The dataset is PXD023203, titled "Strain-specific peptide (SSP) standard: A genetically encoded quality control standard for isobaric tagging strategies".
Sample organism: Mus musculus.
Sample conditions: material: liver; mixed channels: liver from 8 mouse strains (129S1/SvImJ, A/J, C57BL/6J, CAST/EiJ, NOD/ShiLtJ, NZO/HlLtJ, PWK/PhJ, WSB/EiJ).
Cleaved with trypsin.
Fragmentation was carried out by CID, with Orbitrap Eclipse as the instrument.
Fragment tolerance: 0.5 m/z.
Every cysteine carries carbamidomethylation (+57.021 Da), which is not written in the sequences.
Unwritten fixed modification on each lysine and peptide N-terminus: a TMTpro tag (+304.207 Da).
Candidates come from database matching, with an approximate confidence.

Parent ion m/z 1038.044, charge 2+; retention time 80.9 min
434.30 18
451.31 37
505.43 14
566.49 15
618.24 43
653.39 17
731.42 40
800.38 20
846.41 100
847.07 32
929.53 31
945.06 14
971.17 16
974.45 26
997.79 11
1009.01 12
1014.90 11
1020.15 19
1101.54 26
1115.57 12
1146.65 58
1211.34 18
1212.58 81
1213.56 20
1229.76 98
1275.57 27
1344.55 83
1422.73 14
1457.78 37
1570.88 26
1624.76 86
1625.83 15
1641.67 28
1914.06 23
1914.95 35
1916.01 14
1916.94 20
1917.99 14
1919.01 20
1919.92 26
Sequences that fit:
1. EALIDQGDEFSDK: very strong, 99%
Mods: only the fixed ones | Calculated mass: 2074.0716 Da | Backbone bonds with an ion: 11 of 12 | Stretches of unproven order: G7-D8
Matched peaks:
m/z 451.31: y_1+
m/z 566.49: y_2+
m/z 653.39: y_3+
m/z 800.38: y_4+
m/z 929.53: y_5+
m/z 1101.54: y_7+
m/z 1229.76: y_8+
m/z 1344.55: y_9+
m/z 1457.78: y_10+
m/z 1570.88: y_11+
m/z 1641.67: y_12+
m/z 434.30: b_1+
m/z 505.43: b_2+
m/z 618.24: b_3+
m/z 731.42: b_4+
m/z 846.41: b_5+
m/z 974.45: b_6+
m/z 1146.65: b_8+
m/z 1275.57: b_9+
m/z 1422.73: b_10+
m/z 1624.76: b_12+
m/z 1212.58: y_8-NH3+
m/z 1213.56: y_8-NH3+ iso1
m/z 1625.83: b_12+ iso1